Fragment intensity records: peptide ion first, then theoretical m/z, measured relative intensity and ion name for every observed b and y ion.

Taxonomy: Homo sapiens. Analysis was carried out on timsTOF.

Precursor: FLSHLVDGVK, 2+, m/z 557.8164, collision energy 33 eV
BEGIN PEAKS
246.181/2491 <y2>
303.203/4165 <y3>
348.192/1877 <b3>
418.230/2627 <y4>
485.251/3652 <b4>
517.298/7681 <y5>
598.335/1331 <b5>
630.382/10000 <y6>
697.403/2048 <b6>
767.441/6040 <y7>
812.430/2935 <b7>
854.473/6040 <y8>
869.452/6587 <b8>
967.557/1365 <y9>
968.520/1296 <b9>
END PEAKS

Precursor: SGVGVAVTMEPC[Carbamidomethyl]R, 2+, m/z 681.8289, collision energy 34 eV
BEGIN PEAKS
244.129/4575 <b3>
301.151/10000 <b4>
400.219/3618 <b5>
432.202/5479 <y3>
471.256/4097 <b6>
561.245/3298 <y4>
570.325/5215 <b7>
671.372/5215 <b8>
692.285/7021 <y5>
793.333/4521 <y6>
892.402/7817 <y7>
931.455/3564 <b10>
963.439/7607 <y8>
1062.507/4680 <y9>
1119.529/3511 <y10>
END PEAKS

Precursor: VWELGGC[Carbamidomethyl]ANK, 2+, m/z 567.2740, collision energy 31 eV
BEGIN PEAKS
286.155/1646 <b2>
332.193/1250 <y3>
415.198/3813 <b3>
492.223/1979 <y4>
528.282/2479 <b4>
549.245/1479 <y5>
585.303/2020 <b5>
606.266/2417 <y6>
719.350/2291 <y7>
848.393/10000 <y8>
873.392/1917 <b8>
1034.472/1687 <y9>
END PEAKS

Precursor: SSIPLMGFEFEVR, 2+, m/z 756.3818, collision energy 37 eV
BEGIN PEAKS
274.187/10000 <y2>
385.208/7319 <b4>
550.298/4822 <y4>
629.333/6606 <b6>
679.341/6875 <y5>
826.409/6338 <y6>
883.431/7500 <y7>
1014.471/5625 <y8>
1127.555/6519 <y9>
1224.608/4285 <y10>
END PEAKS

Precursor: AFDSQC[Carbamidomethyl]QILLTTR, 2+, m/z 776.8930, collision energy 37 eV
BEGIN PEAKS
276.167/1897 <y2>
334.140/1063 <b3>
377.214/10000 <y3>
421.172/1293 <b4>
490.298/2815 <y4>
549.230/4080 <b5>
603.382/5547 <y5>
709.261/1810 <b6>
716.466/2471 <y6>
837.320/1322 <b7>
844.525/1006 <y7>
950.404/1868 <b8>
1004.556/2156 <y8>
1063.488/1552 <b9>
1132.614/948 <y9>
1176.572/948 <b10>
1219.646/1293 <y10>
1277.620/1437 <b11>
1334.673/1092 <y11>
END PEAKS

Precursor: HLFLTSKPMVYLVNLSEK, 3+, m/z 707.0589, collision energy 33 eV
BEGIN PEAKS
251.150/5703 <b2>
590.314/7969 <y5>
646.850/6875 <y11++>
689.383/6719 <y6>
827.477/5078 <b7>
861.479/5547 <y15++>
935.013/10000 <y16++>
1195.639/2656 <y10>
1292.692/3984 <y11>
END PEAKS

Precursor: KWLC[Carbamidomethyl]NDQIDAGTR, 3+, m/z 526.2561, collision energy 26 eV
BEGIN PEAKS
276.167/5742 <y2>
333.188/4819 <y3>
404.225/3691 <y4>
409.187/8511 <b6++>
428.266/5742 <b3>
473.216/4512 <b7++>
495.236/4153 <y9++>
519.252/7847 <y5>
575.251/3179 <y10++>
588.296/10000 <b4>
632.336/7075 <y6>
702.339/4512 <b5>
760.395/4512 <y7>
817.366/3948 <b6>
875.422/1692 <y8>
945.425/4717 <b7>
989.465/1487 <y9>
1058.509/1333 <b8>
1301.594/2871 <b11>
END PEAKS

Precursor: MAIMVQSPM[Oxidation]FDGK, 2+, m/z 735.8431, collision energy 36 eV
BEGIN PEAKS
203.085/6152 <b2>
316.169/6616 <b3>
319.161/10000 <y3>
447.209/6001 <b4>
466.230/5615 <y4>
546.278/3076 <b5>
613.265/6230 <y5>
710.318/4768 <y6>
761.368/3770 <b7>
797.350/7153 <y7>
925.408/6768 <y8>
1005.457/2847 <b9>
1024.477/5537 <y9>
1155.517/2693 <y10>
1267.552/2615 <b11>
END PEAKS

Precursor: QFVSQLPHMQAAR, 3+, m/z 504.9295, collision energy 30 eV
BEGIN PEAKS
276.134/6182 <b2>
317.193/10000 <y3>
357.179/4070 <y6++>
375.203/5928 <b3>
405.706/4976 <y7++>
445.252/4070 <y4>
462.235/2010 <b4>
462.248/6431 <y8++>
526.277/2111 <y9++>
569.793/8594 <y10++>
576.292/2412 <y5>
619.327/2712 <y11++>
634.316/4976 <b11++>
713.351/2612 <y6>
810.404/5781 <y7>
923.488/2512 <y8>
END PEAKS

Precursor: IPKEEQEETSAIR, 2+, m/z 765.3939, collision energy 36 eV
BEGIN PEAKS
339.239/7524 <b3>
446.272/7065 <y4>
468.282/10000 <b4>
547.320/3027 <y5>
597.324/4128 <b5>
676.362/5415 <y6>
725.383/7705 <b6>
805.405/6240 <y7>
933.464/6699 <y8>
983.468/2661 <b8>
1062.506/5229 <y9>
1171.548/3853 <b10>
1191.549/6055 <y10>
1355.669/8164 <b12>
END PEAKS

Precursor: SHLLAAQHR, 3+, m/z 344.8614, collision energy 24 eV
BEGIN PEAKS
225.098/4177 <b2>
291.659/6895 <y5++>
312.178/5098 <y2>
338.182/3601 <b3>
440.236/10000 <y3>
451.266/1877 <b4>
473.272/2834 <y8++>
511.274/3716 <y4>
522.303/2834 <b5>
582.311/7393 <y5>
593.341/2566 <b6>
695.395/4253 <y6>
END PEAKS